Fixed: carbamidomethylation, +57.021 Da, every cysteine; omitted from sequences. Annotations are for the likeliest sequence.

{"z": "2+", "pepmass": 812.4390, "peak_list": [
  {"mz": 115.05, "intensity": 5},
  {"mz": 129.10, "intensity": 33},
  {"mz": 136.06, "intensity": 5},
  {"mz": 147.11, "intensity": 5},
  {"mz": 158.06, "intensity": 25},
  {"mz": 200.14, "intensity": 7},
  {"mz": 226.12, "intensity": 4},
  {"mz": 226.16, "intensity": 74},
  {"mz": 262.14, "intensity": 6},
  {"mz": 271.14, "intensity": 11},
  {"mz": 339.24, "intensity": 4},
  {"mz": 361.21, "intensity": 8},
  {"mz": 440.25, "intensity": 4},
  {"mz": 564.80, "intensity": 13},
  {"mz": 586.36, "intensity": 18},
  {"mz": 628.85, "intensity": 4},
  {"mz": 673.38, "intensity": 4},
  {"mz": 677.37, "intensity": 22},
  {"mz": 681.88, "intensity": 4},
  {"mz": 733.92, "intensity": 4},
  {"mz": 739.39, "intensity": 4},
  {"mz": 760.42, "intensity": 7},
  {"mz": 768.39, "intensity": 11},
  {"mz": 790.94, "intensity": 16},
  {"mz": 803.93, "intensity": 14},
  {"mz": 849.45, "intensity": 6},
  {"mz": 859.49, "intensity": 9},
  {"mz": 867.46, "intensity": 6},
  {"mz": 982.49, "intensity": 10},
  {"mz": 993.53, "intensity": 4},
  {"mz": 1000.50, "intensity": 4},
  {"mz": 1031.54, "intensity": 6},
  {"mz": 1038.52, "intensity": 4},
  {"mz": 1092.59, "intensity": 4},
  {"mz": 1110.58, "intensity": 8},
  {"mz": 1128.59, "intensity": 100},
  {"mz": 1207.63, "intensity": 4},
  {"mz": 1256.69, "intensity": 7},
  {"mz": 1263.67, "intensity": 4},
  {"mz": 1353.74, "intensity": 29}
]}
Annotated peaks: {"y1-H2O": 129.10, "y1": 147.11, "internal PK": 226.16, "y2": 262.14, "internal LPK": 339.24, "y3": 361.21, "internal PKVD": 440.25, "y11++": 564.80, "y5": 586.36, "y12++": 628.85, "y6": 673.38, "y13++": 677.37, "b13++": 681.88, "y14++": 733.92, "b14++": 739.39, "y7": 760.42, "precursor-NH3++": 803.93, "y8": 859.49, "y10": 1031.54, "y11-H2O": 1110.58, "y11": 1128.59, "y12": 1256.69, "b12": 1263.67, "y13": 1353.74}
Interpretation: [+42.0106]-N[+0.9840]LPKPGDVSSPKVDK (0.90)
Modified residues: acetylation on the N-terminus and deamidation on N1; Formula: C71H118N18O25; Theoretical neutral mass: 1622.8516 Da; Precursor mass error: +7.3 ppm; Bonds covered: 12 of 14; Precursor neutral mass: 1622.863 Da; Order taken from the database: G6-D7, P11-K12

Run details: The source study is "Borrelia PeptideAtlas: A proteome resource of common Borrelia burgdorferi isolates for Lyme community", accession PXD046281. Taxon: Borreliella burgdorferi. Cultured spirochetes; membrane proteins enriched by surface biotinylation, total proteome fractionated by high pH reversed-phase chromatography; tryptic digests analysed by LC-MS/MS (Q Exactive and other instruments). Sample details: run type: fraction series; strain: B31-5A4; extract: total proteome, high pH reversed-phase fractionation; fraction: fraction 2.